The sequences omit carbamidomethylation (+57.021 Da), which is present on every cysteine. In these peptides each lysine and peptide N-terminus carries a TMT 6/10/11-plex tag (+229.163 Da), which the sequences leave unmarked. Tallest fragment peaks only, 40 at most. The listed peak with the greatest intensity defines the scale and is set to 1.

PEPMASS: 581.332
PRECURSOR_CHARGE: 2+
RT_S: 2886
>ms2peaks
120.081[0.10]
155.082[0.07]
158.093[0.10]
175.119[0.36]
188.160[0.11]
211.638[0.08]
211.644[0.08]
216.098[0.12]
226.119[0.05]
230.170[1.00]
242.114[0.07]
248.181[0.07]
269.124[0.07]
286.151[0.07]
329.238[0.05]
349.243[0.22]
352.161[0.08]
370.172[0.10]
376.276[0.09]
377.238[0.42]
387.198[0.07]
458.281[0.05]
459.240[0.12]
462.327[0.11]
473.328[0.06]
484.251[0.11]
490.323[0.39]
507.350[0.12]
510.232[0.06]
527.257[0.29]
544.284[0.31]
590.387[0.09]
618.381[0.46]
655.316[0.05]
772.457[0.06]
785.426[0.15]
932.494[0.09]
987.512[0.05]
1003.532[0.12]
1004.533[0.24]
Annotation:
* 175.119 = y1
* 544.284 = y5
* 785.426 = y7
* 377.238 = b1
* 490.323 = b2
* 618.381 = b3
* 772.457 = b5
* 158.093 = y1-NH3
* 286.151 = y2-NH3
* 527.257 = y5-NH3
* 655.316 = y6-NH3
* 349.243 = a1
* 462.327 = a2
* 590.387 = a3
* 155.082 = internal PG
* 216.098 = internal SQ
* 226.119 = internal QP
* 242.114 = internal PGS
* 370.172 = internal QPGS
* 120.081 = immonium F
* 230.170 = cleaved tag
Hits:
* FLQPGSQR, 99%
Formula: C49[13C]4H85N14[15N]O14
Cleavages seen: 5 of 7
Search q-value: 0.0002
Residues the ladder does not order: P4-G5, S6-Q7

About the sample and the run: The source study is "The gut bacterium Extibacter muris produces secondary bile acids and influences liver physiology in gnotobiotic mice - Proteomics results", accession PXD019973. The sample is from Mus musculus. Recorded for this sample: material: liver. Proteins were subjected to digestion with trypsin. Spectra were acquired on Q Exactive HF.